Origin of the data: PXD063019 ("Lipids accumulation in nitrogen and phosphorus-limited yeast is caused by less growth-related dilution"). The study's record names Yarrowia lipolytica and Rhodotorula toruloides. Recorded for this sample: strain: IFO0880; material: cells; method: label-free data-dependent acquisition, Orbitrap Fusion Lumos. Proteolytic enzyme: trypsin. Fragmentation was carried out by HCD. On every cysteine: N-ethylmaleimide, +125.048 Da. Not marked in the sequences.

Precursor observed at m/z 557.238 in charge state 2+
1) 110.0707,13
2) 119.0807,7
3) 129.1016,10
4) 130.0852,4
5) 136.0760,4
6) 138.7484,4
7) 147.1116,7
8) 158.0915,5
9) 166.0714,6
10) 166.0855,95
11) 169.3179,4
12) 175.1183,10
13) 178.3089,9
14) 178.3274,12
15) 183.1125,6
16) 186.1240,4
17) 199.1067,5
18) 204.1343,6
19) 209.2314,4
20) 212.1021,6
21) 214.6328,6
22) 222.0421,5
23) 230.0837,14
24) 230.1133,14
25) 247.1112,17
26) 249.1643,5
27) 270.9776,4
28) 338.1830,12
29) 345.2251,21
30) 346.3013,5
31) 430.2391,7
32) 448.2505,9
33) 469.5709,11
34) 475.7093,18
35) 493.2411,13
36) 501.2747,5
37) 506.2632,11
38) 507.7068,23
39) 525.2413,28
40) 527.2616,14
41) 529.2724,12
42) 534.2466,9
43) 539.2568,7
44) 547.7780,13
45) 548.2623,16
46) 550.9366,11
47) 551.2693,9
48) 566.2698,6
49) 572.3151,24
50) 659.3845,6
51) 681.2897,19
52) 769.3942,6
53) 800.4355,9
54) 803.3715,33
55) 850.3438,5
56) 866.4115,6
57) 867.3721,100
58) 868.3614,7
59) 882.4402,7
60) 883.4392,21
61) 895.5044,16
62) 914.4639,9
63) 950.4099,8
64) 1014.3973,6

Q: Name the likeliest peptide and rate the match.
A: VM(ox)WDM(ox)NTGK
Reliability: 99%

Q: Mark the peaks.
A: y1-H2O+ 129.1016; y1-NH3+ 130.0852; y1+ 147.1116; b2-CH4SO+ 183.1125; y2-H2O+ 186.1240; y2+ 204.1343; b2+ 247.1112; y8-CH4SO++ 475.7093; y8++ 507.7068; precursor-CH4SO++ 525.2413; y5+ 566.2698; y6+ 681.2897; y7-CH4SO+ 803.3715; y7-NH3+ 850.3438; y7+ 867.3721; y8-CH4SO+ 950.4099; y8+ 1014.3973